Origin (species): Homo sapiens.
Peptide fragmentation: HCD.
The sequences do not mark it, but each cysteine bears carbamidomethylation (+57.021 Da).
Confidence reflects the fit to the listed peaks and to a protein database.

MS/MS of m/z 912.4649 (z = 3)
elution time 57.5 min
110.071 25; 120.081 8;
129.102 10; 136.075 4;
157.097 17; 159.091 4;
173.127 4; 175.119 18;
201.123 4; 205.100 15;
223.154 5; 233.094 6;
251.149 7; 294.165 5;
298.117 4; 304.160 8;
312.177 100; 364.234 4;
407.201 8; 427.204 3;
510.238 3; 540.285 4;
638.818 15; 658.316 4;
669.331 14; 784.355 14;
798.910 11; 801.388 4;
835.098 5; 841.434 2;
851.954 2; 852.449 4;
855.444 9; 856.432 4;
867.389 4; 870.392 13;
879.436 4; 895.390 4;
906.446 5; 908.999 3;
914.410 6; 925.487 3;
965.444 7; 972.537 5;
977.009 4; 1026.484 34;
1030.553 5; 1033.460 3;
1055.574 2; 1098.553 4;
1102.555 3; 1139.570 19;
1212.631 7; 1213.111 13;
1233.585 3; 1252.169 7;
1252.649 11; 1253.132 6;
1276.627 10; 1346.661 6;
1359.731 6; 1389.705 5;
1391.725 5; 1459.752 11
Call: [+42.0106]-MCLTEDKISLLLHLLEDELDHR
Posterior probability: 0.99
Modifications: acetylation on the N-terminus; Formula: C118H195N31O39S2; Monoisotopic mass: 2734.3670 Da; Precursor mass error: +2.1 ppm; Matched intensity: 64%; Bonds covered: 13 of 21; Precursor neutral mass: 2734.373 Da
Ion assignments:
* 110.07 = immonium H
* 173.13 = internal IS-CO
* 175.12 = y1
* 201.12 = internal IS
* 205.10 = y3-H2O++
* 223.15 = internal LH-CO
* 251.15 = internal LH
* 294.17 = y2-H2O
* 312.18 = y2
* 364.23 = internal LLH
* 427.20 = y3
* 540.29 = y4
* 638.82 = y10++
* 669.33 = y5
* 784.36 = y6
* 798.91 = b13++
* 851.95 = y14++
* 852.45 = y14++ iso1
* 855.44 = b14++
* 895.39 = y7-H2O
* 972.54 = y16++
* 1026.48 = y8
* 1033.46 = b8
* 1098.55 = b18++
* 1139.57 = y9
* 1233.59 = b10
* 1276.63 = y10
* 1346.66 = b11
* 1389.71 = y11
* 1459.75 = b12